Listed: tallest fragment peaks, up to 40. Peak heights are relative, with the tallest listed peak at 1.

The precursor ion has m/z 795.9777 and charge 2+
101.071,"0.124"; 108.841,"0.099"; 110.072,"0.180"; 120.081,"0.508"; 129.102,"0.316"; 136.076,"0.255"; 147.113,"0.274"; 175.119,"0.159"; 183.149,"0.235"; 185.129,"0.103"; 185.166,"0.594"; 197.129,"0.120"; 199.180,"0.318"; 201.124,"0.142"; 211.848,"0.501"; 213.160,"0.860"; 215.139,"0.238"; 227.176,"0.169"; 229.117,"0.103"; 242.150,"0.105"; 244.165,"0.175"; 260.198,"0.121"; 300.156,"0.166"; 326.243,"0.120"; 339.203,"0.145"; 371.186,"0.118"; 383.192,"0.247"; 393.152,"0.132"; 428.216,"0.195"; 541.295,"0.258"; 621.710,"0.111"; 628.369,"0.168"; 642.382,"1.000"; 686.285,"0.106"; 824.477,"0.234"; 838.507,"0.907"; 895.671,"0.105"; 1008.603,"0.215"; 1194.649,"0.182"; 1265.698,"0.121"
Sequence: no peptide assigned

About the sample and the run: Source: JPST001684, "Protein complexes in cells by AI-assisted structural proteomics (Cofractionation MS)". The sample was prepared from Bacillus subtilis subsp. subtilis str. 168. The protease used was trypsin. MS/MS acquired on Q Exactive.